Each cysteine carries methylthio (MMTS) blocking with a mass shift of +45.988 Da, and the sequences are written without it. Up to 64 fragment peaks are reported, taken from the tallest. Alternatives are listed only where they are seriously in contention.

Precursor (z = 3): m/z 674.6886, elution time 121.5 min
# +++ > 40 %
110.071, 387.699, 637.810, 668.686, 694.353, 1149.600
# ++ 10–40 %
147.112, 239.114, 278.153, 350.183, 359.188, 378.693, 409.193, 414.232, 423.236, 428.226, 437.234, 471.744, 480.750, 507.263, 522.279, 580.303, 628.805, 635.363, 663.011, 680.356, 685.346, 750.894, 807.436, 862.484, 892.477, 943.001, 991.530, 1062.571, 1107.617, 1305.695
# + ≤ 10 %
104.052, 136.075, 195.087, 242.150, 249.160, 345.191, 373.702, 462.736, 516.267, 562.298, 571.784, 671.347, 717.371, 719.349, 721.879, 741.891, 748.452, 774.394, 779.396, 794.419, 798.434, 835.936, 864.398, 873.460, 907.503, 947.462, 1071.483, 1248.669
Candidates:
1. HTLIDHGVSAENIILMMK 0.99
PTMs: none; Calculated monoisotopic mass: 2021.0438 Da; Mass error: +0.1 ppm; Explained intensity: 85%; Bond coverage: 17 of 17; Precursor neutral mass: 2021.044 Da; Order taken from the database: none
Fragment assignments: 387.699 b7^2 | 668.686 precursor-H2O^3 | 694.353 b13^2 | 637.810 b12^2 | 110.071 H immonium | 1149.600 y10 | 437.234 b8^2 | 359.188 b6^2 | 943.001 y17^2 | 378.693 b7-H2O^2 | 750.894 b14^2 | 278.153 y2 | 471.744 b9-H2O^2 | 423.236 y7-NH3^2 | 239.114 b2 | 480.750 b9^2 | 892.477 y16^2 | 409.193 y3 | 522.279 y4 | 685.346 b13-H2O^2 | 507.263 b10-H2O^2 | 147.112 y1 | 628.805 b12-H2O^2 | 635.363 y5 | 862.484 y7 | 1305.695 y12 | 991.530 y8 | 1062.571 y9 | 428.226 b8-H2O^2 | 807.436 b15^2 | 350.183 b6-H2O^2 | 721.879 y13^2 | 741.891 b14-H2O^2 | 516.267 b10^2 | 1248.669 y11 | 104.052 M immonium | 571.784 b11-H2O^2 | 562.298 b5-H2O | 873.460 b8 | 779.396 y14^2 | 748.452 y6 | 774.394 b7 | 717.371 b6 | 798.434 b15-H2O^2 | 195.087 internal HG | 835.936 y15^2

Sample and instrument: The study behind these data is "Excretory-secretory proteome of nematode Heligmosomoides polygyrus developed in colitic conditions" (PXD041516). The analysed material came from Heligmosomoides polygyrus bakeri. The sample: material: excretory-secretory products; time: L4 stage (6 days post infection). Digestion enzyme: trypsin. The instrument used was LTQ Orbitrap Elite.